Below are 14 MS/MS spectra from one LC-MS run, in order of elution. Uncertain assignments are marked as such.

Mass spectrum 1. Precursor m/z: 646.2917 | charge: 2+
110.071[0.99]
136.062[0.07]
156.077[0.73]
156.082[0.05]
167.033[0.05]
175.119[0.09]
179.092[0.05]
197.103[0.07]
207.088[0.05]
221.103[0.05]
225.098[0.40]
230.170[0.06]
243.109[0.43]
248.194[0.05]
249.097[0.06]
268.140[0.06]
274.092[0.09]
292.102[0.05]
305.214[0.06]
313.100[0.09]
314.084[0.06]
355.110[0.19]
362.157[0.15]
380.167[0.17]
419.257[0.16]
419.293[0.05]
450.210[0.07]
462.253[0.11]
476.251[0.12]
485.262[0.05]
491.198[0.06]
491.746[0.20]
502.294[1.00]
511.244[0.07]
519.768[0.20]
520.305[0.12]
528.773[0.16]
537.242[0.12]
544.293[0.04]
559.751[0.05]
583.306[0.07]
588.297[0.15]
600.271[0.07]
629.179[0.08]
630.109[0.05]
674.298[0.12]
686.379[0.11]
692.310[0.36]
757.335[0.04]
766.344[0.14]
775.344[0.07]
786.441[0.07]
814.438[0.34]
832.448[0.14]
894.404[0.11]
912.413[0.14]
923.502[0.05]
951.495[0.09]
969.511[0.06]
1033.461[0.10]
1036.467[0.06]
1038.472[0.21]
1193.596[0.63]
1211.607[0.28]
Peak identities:
156.08,y1 +H
243.11,y2 +S
380.17,y3 +H
692.31,y6 +PSQ
419.26,b1 +[TMTpro]-N
600.27,b2 +T[Phospho]
912.41,b5 +PSQ
225.10,y2-H2O
362.16,y3-H2O
491.20,y4-NH3
674.30,y6-H2O
775.34,y7-H3PO4
502.29,b2-H3PO4
686.38,b4-H3PO4
766.34,b4-H2O
814.44,b5-H3PO4
894.40,b5-H2O
951.50,b6-H3PO4
476.25,b6-H3PO4++
519.77,b7-H3PO4++
559.75,b7-H2O++
450.21,int. PSQH
537.24,int. PSQHS
110.07,immonium H
305.21,tag ion
Best candidate: [TMTpro]-NT[Phospho]PSQHSH (confident, 99%)
Calculated monoisotopic mass: 1290.5679 Da
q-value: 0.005

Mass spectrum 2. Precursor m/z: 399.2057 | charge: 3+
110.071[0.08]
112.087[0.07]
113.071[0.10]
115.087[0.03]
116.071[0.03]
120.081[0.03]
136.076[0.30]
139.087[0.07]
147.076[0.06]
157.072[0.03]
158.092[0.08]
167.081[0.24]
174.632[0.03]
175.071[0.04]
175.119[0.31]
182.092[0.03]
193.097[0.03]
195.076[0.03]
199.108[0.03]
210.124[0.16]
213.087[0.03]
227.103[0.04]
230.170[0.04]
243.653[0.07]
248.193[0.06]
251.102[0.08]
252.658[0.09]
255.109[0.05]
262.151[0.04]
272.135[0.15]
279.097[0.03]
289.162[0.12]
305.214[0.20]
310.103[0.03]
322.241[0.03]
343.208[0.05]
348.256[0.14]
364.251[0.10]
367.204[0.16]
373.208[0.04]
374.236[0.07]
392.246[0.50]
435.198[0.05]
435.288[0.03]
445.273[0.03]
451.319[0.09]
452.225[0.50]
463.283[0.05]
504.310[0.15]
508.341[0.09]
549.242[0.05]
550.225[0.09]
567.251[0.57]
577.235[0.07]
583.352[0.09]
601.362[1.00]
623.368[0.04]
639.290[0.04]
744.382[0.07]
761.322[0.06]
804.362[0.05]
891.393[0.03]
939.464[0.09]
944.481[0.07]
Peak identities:
175.12,y1 +R
289.16,y2 +N
452.23,y3 +Y
567.25,y4 +D
804.36,y7 +AS[Dehydrated]P
392.25,b1 +[TMTpro]-S
463.28,b2 +A
744.38,b5 +S[Dehydrated]PD
158.09,y1-NH3
272.14,y2-NH3
435.20,y3-NH3
549.24,y4-H2O
550.23,y4-NH3
445.27,b2-H2O
364.25,a1
435.29,a2
504.31,a3
139.09,int. S[Dehydrated]P-CO
167.08,int. S[Dehydrated]P
213.09,int. PD
251.10,int. DY-CO
279.10,int. DY
112.09,immonium R-NH3
136.08,immonium Y
305.21,tag ion
Best candidate: [TMTpro]-SAS[Dehydrated]PDYNR (probable, 85%)
Calculated monoisotopic mass: 1194.5954 Da
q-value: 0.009

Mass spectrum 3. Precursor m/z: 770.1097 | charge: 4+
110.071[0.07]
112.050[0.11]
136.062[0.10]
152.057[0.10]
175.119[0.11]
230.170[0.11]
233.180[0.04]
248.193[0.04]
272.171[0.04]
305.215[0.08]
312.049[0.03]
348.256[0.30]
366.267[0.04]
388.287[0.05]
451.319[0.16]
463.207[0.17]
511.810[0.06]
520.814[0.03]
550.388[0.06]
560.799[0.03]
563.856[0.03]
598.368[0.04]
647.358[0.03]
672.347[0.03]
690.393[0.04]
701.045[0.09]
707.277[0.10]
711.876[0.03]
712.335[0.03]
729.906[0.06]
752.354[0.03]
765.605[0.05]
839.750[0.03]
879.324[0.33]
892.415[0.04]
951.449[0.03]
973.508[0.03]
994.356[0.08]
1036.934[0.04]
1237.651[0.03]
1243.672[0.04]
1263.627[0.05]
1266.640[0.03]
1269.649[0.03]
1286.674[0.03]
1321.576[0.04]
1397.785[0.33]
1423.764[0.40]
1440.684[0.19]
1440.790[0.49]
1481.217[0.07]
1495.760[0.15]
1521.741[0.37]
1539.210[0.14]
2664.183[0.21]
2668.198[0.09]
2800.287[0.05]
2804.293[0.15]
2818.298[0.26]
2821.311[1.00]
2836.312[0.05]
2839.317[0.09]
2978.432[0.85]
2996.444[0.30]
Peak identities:
175.12,y1 +R
463.21,y3 +C[Carbamidomethyl]Q
707.28,y5 +ED
879.32,y7 +GD
994.36,y8 +N[Deamidated]
1036.93,y15++
560.80,b4++
511.81,b4-H3PO4++
765.61,p-H2O++++
1539.21,p++
305.22,tag ion
Best candidate: [TMTpro]-TK[TMTpro]S[Phospho]DESGEEK[TMTpro]N[Deamidated]GDEDC[Carbamidomethyl]QR (likely, 70%)

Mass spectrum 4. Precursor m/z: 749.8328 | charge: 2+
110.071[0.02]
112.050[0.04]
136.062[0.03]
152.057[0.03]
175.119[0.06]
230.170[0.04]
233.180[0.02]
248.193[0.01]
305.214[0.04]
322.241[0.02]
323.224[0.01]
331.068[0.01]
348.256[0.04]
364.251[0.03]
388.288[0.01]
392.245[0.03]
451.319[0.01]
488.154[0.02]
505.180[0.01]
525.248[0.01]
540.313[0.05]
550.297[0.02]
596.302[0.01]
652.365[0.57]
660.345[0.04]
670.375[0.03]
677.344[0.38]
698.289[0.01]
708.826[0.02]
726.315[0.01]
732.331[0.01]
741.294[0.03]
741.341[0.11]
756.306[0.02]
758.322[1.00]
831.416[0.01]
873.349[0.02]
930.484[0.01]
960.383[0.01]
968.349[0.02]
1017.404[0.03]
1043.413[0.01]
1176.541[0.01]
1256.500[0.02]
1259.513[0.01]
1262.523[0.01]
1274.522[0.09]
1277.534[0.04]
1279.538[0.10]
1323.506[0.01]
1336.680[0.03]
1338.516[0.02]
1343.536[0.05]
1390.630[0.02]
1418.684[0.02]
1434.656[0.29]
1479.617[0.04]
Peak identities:
175.12,y1 +R
505.18,y3 +SY[Phospho]
758.32,y6 +PGV
873.35,y7 +D
960.38,y8 +S
392.25,b1 +[TMTpro]-S
741.34,b4 +M[Oxidation]SD
488.15,y3-NH3
741.29,y6-NH3
1043.41,y9-CH4SO
677.34,b4-CH4SO
831.42,b6-CH4SO
930.48,b7-CH4SO
364.25,a1
305.21,tag ion
Best candidate: [TMTpro]-SM[Oxidation]SDPGVSY[Phospho]R (likely, 70%); alternatively [TMTpro]-SM[Oxidation]SDPGVS[Phospho]YR (unlikely, 30%)
The peaks do not settle the modification site.

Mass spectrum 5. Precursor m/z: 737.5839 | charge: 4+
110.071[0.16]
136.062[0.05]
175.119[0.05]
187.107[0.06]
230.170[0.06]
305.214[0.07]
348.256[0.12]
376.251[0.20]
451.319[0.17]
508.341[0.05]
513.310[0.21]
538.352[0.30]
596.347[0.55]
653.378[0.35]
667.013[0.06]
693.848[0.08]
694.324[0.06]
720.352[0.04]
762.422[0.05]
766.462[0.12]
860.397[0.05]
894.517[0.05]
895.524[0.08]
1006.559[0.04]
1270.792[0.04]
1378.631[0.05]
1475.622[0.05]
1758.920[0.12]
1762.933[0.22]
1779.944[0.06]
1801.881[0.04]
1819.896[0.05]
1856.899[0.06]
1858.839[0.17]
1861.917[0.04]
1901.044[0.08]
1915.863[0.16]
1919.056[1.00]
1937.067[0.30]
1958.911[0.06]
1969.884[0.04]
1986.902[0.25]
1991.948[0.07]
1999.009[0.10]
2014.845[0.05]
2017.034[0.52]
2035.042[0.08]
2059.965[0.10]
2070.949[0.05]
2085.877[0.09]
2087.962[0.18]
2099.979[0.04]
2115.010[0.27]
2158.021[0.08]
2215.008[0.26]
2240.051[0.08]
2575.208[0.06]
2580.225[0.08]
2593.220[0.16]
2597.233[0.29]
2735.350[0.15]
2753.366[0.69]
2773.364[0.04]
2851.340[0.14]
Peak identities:
451.32,y1 +K[TMTpro]
538.35,y2 +S
653.38,y3 +D
766.46,y4 +L
894.52,y6 +GA
376.25,b1 +[TMTpro]-A
513.31,b2 +H
694.32,b3 +T[Phospho]
596.35,b3-H3PO4
860.40,b5-H3PO4
348.26,a1
110.07,immonium H
305.21,tag ion
Best candidate: [TMTpro]-AHT[Phospho]PS[Phospho]GDEQEREHN[Deamidated]GALDSK[TMTpro] (likely, 80%); alternatively [TMTpro]-AHT[Phospho]PS[Phospho]GDEQEREHNGALDSK[TMTpro] via the M+1 peak (unlikely, 5%)
The extra dalton could be deamidation or an isotope peak.

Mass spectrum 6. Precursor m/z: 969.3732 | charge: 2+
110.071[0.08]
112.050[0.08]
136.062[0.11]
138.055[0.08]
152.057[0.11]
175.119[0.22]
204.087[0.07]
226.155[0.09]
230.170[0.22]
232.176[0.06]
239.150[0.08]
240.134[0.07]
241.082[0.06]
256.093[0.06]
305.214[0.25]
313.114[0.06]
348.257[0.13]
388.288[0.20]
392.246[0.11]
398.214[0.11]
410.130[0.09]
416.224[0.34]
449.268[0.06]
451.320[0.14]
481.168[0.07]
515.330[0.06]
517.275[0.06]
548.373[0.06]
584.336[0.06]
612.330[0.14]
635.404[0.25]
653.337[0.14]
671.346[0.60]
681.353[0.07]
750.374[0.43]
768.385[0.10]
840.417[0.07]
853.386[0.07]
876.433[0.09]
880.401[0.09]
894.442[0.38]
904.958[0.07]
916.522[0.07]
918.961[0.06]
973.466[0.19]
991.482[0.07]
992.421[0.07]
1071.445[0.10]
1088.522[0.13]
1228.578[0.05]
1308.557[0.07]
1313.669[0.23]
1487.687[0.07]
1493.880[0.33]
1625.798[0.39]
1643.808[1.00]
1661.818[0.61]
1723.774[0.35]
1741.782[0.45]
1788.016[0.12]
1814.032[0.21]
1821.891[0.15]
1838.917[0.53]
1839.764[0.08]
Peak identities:
175.12,y1 +R
416.22,y4 +PGS
517.28,y5 +T
671.35,y7 +PG
992.42,y10 +PGS[Phospho]
392.25,b1 +[TMTpro]-S
449.27,b2 +G
612.33,b3 +Y
398.21,y4-H2O
653.34,y7-H2O
894.44,y10-H3PO4
681.35,b4-H3PO4
584.34,a3
305.21,tag ion
Best candidate: [TMTpro]-SGYS[Phospho]S[Phospho]PGS[Phospho]PGTPGSR (confident, 98%)
Calculated monoisotopic mass: 1936.7331 Da
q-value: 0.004

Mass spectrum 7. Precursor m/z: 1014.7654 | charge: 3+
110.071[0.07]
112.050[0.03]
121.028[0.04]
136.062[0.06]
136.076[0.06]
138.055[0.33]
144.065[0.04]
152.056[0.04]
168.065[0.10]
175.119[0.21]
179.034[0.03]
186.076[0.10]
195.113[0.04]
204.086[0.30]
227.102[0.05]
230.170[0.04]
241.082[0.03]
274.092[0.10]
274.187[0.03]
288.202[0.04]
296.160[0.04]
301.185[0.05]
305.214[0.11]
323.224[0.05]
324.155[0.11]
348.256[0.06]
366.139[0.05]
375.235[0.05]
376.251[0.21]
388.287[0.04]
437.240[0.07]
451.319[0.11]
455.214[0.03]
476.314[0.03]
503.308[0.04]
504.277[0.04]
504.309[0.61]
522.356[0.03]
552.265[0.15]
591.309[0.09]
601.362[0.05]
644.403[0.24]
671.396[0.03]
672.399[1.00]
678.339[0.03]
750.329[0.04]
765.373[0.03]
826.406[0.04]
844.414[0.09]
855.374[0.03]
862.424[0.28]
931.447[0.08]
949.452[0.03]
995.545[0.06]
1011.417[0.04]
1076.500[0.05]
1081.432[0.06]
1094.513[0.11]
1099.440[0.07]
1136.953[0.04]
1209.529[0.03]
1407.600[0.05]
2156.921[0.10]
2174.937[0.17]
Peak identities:
175.12,y1 +R
274.19,y2 +V
375.24,y3 +T
504.28,y4 +E
591.31,y5 +S
296.16,y5++
678.34,y6 +S
765.37,y7 +S
862.42,y8 +P
376.25,b1 +[TMTpro]-A
504.31,b2 +Q
601.36,b3 +P
672.40,b4 +A
995.55,b7 +PPE
844.41,y8-H2O
931.45,y9-H3PO4
1011.42,y9-H2O
1094.51,y10-H3PO4
1209.53,y11-H3PO4
348.26,a1
476.31,a2
644.40,a4
195.11,int. PP
227.10,int. PE
324.16,int. PPE
437.24,int. PPEL
136.08,immonium Y
305.21,tag ion
Best candidate: [TMTpro]-AQPAPPELNS[Phospho]ESEDYS[Phospho]PSSSETVR via the M+1 peak (possible, 50%); alternatively [TMTpro]-AQPAPPELNSES[Phospho]EDYS[Phospho]PSSSETVR via the M+1 peak (possible, 45%)
The peaks do not settle the modification site.

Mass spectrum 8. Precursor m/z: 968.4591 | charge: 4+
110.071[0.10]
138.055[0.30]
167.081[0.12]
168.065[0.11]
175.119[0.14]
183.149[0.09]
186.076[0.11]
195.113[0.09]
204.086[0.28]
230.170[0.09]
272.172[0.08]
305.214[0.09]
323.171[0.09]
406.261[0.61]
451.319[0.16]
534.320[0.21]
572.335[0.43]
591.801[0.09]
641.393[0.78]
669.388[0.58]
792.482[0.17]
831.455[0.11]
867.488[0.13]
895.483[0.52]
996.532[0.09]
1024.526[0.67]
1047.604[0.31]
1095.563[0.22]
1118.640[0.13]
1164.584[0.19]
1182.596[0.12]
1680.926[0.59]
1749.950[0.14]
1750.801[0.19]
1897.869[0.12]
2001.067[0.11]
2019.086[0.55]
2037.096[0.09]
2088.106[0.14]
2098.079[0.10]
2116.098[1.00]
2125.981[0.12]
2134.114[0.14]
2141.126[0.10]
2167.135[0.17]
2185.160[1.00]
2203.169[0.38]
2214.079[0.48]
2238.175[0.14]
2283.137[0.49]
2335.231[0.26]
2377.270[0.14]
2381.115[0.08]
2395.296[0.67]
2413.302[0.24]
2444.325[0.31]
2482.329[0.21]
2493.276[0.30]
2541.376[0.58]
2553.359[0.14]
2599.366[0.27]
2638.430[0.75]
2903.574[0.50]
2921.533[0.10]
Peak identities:
175.12,y1 +R
272.17,y2 +P
792.48,y7
1047.60,y10 +PAS
1118.64,y11 +A
1680.93,y16
2381.12,y22
406.26,b1 +[TMTpro]-T
1749.95,y17-H3PO4
2019.09,y20-H3PO4
2283.14,y22-H3PO4
2493.28,y24-H3PO4
572.34,b3-H3PO4
669.39,b4-H3PO4
895.48,b6-H3PO4
1024.53,b7-H3PO4
1095.56,b8-H3PO4
1182.60,b9-H3PO4
110.07,immonium H
305.21,tag ion
Best candidate: [TMTpro]-TPS[Phospho]PPEEASPLPS[Phospho]PTAS[Phospho]PNHTLAPASPAPVRPR (probable, 90%)
Calculated monoisotopic mass: 3869.8116 Da

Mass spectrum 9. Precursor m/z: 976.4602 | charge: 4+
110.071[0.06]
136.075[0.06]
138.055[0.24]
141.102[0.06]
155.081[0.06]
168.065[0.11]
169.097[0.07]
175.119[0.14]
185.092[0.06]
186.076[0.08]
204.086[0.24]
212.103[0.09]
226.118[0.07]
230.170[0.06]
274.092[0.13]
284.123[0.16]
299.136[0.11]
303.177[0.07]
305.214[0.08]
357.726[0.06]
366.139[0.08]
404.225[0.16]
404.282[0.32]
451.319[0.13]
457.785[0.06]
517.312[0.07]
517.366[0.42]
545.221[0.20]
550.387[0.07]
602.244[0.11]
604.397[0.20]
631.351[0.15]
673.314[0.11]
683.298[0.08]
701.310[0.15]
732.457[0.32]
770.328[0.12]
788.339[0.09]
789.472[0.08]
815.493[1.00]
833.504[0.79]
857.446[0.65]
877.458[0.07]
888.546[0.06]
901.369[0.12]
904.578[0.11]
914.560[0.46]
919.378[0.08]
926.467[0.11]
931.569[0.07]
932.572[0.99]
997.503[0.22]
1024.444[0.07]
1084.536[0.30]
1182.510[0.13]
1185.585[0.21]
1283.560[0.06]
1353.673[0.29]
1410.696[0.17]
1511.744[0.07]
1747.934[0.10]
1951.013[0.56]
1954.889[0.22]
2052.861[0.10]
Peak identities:
175.12,y1 +R
303.18,y2 +Q
404.23,y3 +T
517.31,y4 +L
631.35,y5 +N
857.45,y7 +PE
1024.44,y8 +S[Phospho]
1182.51,y10 +SA
1283.56,y11 +T
2052.86,y19
404.28,b1 +[TMTpro]-V
517.37,b2 +L
604.40,b3 +S
732.46,b4 +Q
833.50,b5 +T
932.57,b6 +V
926.47,y8-H3PO4
997.50,y9-H3PO4
1084.54,y10-H3PO4
1185.59,y11-H3PO4
1353.67,y13-H3PO4
1410.70,y14-H3PO4
1511.74,y15-H3PO4
1954.89,y19-H3PO4
815.49,b5-H2O
914.56,b6-H2O
904.58,a6
141.10,int. PA-CO
155.08,int. GP
169.10,int. PA
185.09,int. PS
226.12,int. GPA
284.12,int. PAD
545.22,int. PSSGTN[Deamidated]
305.21,tag ion
Best candidate: [TMTpro]-VLSQTVPSSGTN[Deamidated]GVSMPADC[Carbamidomethyl]TGPATSAS[Phospho]PENLTQR (possible, 60%); alternatively [TMTpro]-VLSQTVPSSGTNGVSMPADC[Carbamidomethyl]TGPATSAS[Phospho]PENLTQR via the M+1 peak (unlikely, 30%)
The extra dalton could be deamidation or an isotope peak.

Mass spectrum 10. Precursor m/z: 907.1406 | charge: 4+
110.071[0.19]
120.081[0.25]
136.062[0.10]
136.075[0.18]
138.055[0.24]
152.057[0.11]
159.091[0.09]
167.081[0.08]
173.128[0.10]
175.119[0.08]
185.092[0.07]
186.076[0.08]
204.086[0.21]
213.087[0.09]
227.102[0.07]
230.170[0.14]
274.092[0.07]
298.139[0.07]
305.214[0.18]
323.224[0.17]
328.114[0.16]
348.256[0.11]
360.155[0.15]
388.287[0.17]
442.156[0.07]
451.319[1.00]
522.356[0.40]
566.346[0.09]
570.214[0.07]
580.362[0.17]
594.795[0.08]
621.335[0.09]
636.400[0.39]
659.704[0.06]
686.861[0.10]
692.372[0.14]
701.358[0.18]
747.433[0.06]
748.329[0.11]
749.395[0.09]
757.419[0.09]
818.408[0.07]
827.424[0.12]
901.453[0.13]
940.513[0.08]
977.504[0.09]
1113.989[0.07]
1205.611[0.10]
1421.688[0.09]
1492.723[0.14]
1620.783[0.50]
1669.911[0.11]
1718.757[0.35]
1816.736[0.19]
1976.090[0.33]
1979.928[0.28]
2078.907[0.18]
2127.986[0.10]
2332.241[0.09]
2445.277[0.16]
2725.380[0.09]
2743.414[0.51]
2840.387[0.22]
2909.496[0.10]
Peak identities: no ion series assigned
Best candidate: no confident match

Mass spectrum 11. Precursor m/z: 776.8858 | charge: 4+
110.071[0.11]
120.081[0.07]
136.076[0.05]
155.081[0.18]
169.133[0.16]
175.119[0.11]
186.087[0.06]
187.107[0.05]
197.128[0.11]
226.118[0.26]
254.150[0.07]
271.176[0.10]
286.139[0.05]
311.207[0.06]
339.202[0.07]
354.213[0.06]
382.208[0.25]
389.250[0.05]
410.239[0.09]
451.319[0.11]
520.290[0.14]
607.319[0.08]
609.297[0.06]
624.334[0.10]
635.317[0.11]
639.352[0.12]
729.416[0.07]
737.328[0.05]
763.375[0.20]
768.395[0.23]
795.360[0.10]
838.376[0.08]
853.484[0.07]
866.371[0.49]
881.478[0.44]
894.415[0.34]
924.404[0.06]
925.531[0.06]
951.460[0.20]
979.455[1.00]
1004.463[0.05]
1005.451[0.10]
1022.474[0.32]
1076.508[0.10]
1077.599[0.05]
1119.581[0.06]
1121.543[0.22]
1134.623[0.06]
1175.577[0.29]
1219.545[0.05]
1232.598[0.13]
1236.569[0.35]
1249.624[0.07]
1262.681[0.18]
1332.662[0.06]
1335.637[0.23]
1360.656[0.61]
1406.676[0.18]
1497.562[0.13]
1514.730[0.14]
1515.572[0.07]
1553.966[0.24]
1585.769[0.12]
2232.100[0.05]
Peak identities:
175.12,y1 +R
389.25,y3 +TL
520.29,y4 +M
635.32,y5 +N[Deamidated]
763.38,y6 +Q
894.42,y7 +M
1022.47,y8 +Q
1121.54,y9 +V
1236.57,y10 +D
1335.64,y11 +V
1406.68,y12 +A
737.33,b4
866.37,b5 +E
979.46,b6 +I
1076.51,b7 +P
1175.58,b8 +V
1232.60,b9 +G
1360.66,b10 +Q
1514.73,b12 +PG
1585.77,b13 +A
271.18,y2-NH3
1004.46,y8-H2O
1005.45,y8-NH3
1219.55,y10-NH3
639.35,b4-H3PO4
768.40,b5-H3PO4
881.48,b6-H3PO4
1077.60,b8-H3PO4
1134.62,b9-H3PO4
1262.68,b10-H3PO4
838.38,a5
951.46,a6
1332.66,a10
155.08,int. PG
169.13,int. PV-CO
186.09,int. GQ
197.13,int. PV
226.12,int. QP
254.15,int. PVG
286.14,int. AVD
339.20,int. PGAL
382.21,int. PVGQ
410.24,int. PGALA
110.07,immonium H
Best candidate: [TMTpro]-GHS[Phospho]AEIPVGQPGALAVDVQMQN[Deamidated]MTLR (probable, 90%)
Calculated monoisotopic mass: 3103.5156 Da

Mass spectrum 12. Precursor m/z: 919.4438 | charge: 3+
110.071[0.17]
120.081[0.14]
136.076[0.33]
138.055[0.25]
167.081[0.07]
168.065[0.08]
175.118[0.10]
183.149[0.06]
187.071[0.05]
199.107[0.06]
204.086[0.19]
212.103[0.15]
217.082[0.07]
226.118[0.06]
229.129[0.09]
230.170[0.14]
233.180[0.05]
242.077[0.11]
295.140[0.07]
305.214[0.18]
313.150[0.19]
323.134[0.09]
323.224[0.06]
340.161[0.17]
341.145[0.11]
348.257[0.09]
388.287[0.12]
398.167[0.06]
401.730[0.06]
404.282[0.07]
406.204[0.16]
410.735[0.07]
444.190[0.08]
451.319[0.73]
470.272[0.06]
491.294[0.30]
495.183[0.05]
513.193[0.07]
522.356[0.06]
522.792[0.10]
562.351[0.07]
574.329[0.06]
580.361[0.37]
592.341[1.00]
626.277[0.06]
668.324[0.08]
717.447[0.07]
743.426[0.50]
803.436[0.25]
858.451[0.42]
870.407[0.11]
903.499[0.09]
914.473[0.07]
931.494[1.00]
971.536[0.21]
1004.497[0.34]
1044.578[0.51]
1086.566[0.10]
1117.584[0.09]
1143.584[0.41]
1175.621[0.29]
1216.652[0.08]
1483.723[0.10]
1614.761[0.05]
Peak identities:
451.32,y1 +K[TMTpro]
580.36,y2 +E
743.43,y3 +Y
858.45,y4 +D
971.54,y5 +L
1086.57,y6 +D
1143.58,y7 +G
491.29,b1 +[TMTpro]-W
592.34,b2 +T
803.44,b4 +PN
931.49,b5 +Q
1044.58,b6 +L
1175.62,b7 +M
562.35,y2-H2O
1483.72,y11-H3PO4
1614.76,y12-H3PO4
574.33,b2-H2O
914.47,b5-NH3
903.50,a5
199.11,int. TP
212.10,int. PN
295.14,int. TPN-H2O
313.15,int. TPN
340.16,int. PNQ
136.08,immonium Y
305.21,tag ion
Best candidate: [TMTpro]-WTPNQLMN[Deamidated]GS[Phospho]VGDLDYEK[TMTpro] (probable, 90%)
Calculated monoisotopic mass: 2755.3061 Da

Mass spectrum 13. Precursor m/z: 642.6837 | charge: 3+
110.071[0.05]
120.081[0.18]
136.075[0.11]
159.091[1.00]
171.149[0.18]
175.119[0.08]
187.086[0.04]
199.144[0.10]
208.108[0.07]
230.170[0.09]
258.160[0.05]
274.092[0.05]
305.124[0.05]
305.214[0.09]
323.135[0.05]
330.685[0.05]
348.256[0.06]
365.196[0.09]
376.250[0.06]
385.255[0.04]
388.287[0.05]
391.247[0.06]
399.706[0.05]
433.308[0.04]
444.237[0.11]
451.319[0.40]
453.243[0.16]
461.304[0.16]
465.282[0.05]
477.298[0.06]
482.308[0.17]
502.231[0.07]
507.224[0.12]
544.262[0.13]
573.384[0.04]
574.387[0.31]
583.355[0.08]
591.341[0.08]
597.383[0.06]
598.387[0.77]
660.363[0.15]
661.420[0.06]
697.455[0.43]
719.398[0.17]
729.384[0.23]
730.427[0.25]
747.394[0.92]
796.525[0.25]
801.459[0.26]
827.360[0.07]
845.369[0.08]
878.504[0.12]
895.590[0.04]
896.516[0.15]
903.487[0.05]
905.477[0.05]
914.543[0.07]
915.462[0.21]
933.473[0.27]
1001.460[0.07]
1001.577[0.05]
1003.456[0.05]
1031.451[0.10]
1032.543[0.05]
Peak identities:
451.32,y1 +K[TMTpro]
598.39,y2 +F
697.46,y3 +V
796.53,y4 +V
895.59,y5 +V
376.25,b1 +[TMTpro]-A
477.30,b2 +T
591.34,b3 +N
845.37,b5 +S[Phospho]S
1031.45,b6 +W
433.31,y1-H2O
660.36,b4-H3PO4
747.39,b5-H3PO4
827.36,b5-H2O
933.47,b6-H3PO4
1032.54,b7-H3PO4
348.26,a1
1003.46,a6
171.15,int. VV-CO
199.14,int. VV
120.08,immonium F
159.09,immonium W
305.21,tag ion
Best candidate: [TMTpro]-ATNS[Phospho]SWVVVFK[TMTpro] (probable, 95%)
Calculated monoisotopic mass: 1925.0309 Da
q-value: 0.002

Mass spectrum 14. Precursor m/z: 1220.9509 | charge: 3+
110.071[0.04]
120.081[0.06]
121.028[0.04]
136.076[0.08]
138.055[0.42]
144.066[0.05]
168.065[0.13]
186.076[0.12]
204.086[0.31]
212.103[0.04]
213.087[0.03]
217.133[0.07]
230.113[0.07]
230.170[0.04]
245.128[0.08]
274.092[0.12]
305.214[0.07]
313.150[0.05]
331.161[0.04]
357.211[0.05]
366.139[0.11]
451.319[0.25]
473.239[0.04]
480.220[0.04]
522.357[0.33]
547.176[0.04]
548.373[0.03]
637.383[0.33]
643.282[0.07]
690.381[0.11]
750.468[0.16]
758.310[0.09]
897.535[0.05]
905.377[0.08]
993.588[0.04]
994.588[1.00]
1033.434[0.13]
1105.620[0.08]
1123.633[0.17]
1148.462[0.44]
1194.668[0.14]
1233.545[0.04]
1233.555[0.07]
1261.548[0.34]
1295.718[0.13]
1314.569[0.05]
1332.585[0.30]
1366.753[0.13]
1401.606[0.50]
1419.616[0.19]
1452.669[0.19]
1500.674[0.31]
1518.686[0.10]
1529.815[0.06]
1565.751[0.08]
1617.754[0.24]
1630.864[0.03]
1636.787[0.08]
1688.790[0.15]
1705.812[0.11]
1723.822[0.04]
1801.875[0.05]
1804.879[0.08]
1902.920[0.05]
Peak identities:
451.32,y1 +K[TMTpro]
522.36,y2 +A
637.38,y3 +D
750.47,y4 +I
897.54,y5 +F
994.59,y6 +P
1123.63,y7 +E
1194.67,y8 +A
1295.72,y9 +T
1366.75,y10 +A
1529.82,y11 +Y
1630.86,y12 +T
480.22,b4
643.28,b5 +Y
758.31,b6 +D
905.38,b7 +F
1033.43,b8 +Q
1148.46,b9 +D
1261.55,b10 +I
1332.59,b11 +A
1419.62,b12 +S
1518.69,b13 +V
1617.75,b14 +V
1688.79,b15 +A
1801.88,b16 +L
1902.92,b17 +T
1105.62,y7-H2O
1314.57,b11-H2O
1401.61,b12-H2O
1500.67,b13-H2O
1233.56,a10
212.10,int. TQ-H2O
217.13,int. PF-CO
230.11,int. TQ
245.13,int. PF
313.15,int. TQT-H2O
331.16,int. TQT
357.21,int. ASVV
473.24,int. PFID
110.07,immonium H
120.08,immonium F
136.08,immonium Y
305.21,tag ion
Best candidate: VENHYDFQDIASVVALTQTYATAEPFIDAK[TMTpro] (confident, 99%)
Calculated monoisotopic mass: 3659.8320 Da
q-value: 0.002

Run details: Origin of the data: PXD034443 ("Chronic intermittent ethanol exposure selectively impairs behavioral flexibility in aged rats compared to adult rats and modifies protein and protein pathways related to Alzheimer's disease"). The sample originates from Rattus norvegicus. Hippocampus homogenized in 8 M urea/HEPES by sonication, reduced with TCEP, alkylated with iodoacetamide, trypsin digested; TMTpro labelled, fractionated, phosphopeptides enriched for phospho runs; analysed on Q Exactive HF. Conditions of this sample: material: hippocampus; time: aged (70 weeks old at start); extract: phosphopeptide enrichment; tmt mix: ethanol gavage and water gavage rats; fraction: 11. Digestion: trypsin. Recorded on Q Exactive HF.